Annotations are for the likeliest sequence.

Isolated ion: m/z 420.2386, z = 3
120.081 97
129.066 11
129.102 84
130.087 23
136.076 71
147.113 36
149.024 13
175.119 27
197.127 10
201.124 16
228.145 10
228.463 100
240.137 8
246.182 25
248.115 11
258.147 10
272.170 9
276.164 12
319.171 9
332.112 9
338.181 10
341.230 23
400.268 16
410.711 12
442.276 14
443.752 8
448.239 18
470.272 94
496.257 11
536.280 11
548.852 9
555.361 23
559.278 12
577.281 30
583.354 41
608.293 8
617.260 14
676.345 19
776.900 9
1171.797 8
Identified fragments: 129.102 is y1-H2O+, 130.087 is y1-NH3+, 147.113 is y1+, 228.145 is b2+, 246.182 is y2+, 341.230 is b3+, 442.276 is a4+, 448.239 is y4+, 470.272 is b4+, 555.361 is a5+, 559.278 is y5-H2O+, 577.281 is y5+, 583.354 is b5+, 676.345 is y6+
Assignment: RAIEIVESDVK
Confidence: very high, 99%
Modifications: none
Formula: C54H95N15O19
Mass error: +0.9 ppm
Matched intensity: 46%
Bonds covered: 8 of 10
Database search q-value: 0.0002
Precursor neutral mass: 1257.694 Da
Stretches of unproven order: R1-A2, S8-D9

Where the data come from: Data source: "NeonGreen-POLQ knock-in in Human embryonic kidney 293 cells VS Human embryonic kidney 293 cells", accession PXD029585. The specimen is from Homo sapiens. The protein sample was treated with trypsin for digestion. Which instrument and fragmentation? Orbitrap Exploris 480 and HCD.